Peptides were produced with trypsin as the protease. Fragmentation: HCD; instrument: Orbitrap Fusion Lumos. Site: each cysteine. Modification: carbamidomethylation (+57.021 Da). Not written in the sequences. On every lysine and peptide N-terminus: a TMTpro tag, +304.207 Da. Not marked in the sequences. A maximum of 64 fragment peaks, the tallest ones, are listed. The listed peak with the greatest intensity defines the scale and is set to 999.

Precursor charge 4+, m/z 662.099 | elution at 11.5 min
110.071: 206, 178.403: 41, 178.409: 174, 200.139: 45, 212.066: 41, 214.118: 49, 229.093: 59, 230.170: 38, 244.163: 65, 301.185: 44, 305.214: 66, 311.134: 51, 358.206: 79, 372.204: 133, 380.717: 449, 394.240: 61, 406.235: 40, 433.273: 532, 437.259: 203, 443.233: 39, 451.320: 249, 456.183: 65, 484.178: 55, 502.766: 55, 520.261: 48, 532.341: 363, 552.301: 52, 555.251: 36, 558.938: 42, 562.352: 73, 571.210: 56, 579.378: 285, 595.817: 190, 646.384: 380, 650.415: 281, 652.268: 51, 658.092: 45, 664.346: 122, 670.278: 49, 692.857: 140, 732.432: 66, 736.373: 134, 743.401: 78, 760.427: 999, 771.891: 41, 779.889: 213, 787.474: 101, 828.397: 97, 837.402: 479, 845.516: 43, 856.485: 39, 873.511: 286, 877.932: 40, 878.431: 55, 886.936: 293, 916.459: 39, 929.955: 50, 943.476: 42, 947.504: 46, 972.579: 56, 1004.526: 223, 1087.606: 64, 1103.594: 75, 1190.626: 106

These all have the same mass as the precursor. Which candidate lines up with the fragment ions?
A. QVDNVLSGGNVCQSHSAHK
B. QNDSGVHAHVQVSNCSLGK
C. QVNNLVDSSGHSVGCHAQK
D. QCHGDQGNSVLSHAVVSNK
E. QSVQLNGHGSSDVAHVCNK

Choice C, QVNNLVDSSGHSVGCHAQK.

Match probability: 99%
Peak identities: 110.071 (imm H) | 214.118 (int. VN) | 229.093 (int. NN) | 305.214 (cleaved tag) | 394.240 (y4(2+)) | 433.273 (b1) | 443.233 (y9(3+)) | 451.320 (y1) | 502.766 (y6(2+)) | 520.261 (y12(3+)) | 532.341 (b2) | 552.301 (y7(2+)) | 562.352 (y2-17) | 579.378 (y2) | 595.817 (y8(2+)) | 646.384 (b3) | 650.415 (y3) | 664.346 (y9(2+)) | 692.857 (y10(2+)) | 732.432 (a4) | 736.373 (y11(2+)) | 743.401 (b4-17) | 760.427 (b4) | 771.891 (b12(2+)) | 779.889 (y12(2+)) | 787.474 (y4) | 828.397 (y13-18(2+)) | 837.402 (y13(2+)) | 845.516 (a5) | 856.485 (b5-17) | 873.511 (b5) | 877.932 (y14-18(2+)) | 878.431 (y14-17(2+)) | 886.936 (y14(2+)) | 929.955 (b15(2+)) | 943.476 (y15(2+)) | 947.504 (y5) | 972.579 (b6) | 1004.526 (y6) | 1087.606 (b7) | 1103.594 (y7) | 1190.626 (y8)